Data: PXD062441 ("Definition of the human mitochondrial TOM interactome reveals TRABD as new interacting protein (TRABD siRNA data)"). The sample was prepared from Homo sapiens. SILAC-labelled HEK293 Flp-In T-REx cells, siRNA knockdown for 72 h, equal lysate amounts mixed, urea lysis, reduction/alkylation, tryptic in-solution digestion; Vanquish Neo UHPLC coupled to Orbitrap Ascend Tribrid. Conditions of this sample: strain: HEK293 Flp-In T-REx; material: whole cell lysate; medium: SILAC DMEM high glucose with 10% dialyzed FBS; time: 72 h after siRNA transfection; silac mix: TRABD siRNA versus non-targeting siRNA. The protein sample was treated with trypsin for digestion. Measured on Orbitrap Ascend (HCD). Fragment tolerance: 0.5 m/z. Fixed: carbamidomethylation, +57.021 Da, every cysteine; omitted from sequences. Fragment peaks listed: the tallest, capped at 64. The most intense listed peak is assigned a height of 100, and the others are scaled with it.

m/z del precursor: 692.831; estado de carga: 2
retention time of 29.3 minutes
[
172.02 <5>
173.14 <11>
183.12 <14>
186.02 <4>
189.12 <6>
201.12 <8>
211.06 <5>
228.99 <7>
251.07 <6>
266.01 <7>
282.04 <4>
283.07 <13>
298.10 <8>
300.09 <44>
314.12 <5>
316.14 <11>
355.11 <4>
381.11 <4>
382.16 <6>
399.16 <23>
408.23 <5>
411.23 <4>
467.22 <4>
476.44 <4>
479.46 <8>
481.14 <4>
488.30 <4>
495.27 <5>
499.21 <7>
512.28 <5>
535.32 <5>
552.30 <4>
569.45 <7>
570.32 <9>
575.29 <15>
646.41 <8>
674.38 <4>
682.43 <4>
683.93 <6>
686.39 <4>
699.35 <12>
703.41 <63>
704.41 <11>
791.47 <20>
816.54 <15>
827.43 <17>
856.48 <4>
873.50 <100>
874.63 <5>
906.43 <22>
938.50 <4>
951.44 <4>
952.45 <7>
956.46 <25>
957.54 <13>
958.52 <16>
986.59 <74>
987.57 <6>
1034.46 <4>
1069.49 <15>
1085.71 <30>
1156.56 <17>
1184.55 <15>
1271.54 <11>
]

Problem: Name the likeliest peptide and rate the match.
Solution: VESLEQEAANER[Label:13C(6)15N(4)]
P(correct): 0.99

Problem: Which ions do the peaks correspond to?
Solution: 314.12 (y2 +ER[Label:13C(6)15N(4)]), 499.21 (y4 +AN), 570.32 (y5 +A), 699.35 (y6 +E), 827.43 (y7 +Q), 956.46 (y8 +E), 1069.49 (y9 +L), 535.32 (y9^2), 1156.56 (y10 +S), 316.14 (b3 +VES), 686.39 (b6 +LEQ), 552.30 (y5-18), 938.50 (y8-18), 211.06 (b2-18), 298.10 (b3-18), 201.12 (a2), 683.93 (precursor-18^2)

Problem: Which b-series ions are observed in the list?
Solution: b3 and b6.

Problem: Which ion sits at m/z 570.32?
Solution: The signal at m/z 570.32 corresponds to y5, namely the last 5 residues (AANER), charge 1+.